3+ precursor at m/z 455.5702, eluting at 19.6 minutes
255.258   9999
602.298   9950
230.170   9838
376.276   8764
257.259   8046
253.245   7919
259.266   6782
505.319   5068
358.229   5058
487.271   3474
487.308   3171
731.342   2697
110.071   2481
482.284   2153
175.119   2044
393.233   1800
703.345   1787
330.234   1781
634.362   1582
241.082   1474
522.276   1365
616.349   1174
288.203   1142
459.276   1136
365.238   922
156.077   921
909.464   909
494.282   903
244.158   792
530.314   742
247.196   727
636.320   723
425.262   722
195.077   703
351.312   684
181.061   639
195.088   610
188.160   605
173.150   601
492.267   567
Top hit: (tmt)-QEDEEEK(tmt)
How sure: 99%
Competing matches: none close
Calculated mass: 1363.6873 Da
Error: +1.1 ppm
Bond coverage: 6 of 6
Observed mass: 1363.689 Da
Residues whose order the peaks leave open: none
Marked peaks:
  602.298 b3
  230.170 whole tag
  376.276 y1
  505.319 y2
  358.229 b1
  487.271 b2
  487.308 y2-H2O
  731.342 b4
  703.345 a4
  330.234 a1
  634.362 y3
  616.349 y3-H2O
  459.276 a2
  244.158 y2-H2O^2

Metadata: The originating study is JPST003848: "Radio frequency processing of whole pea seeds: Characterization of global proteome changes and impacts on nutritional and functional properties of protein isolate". Sample source (organism): Lathyrus oleraceus subsp. oleraceus. Experimental condition: material: seed protein isolate. Enzyme used for proteolysis: trypsin. The experiment used Q Exactive as its mass spectrometer.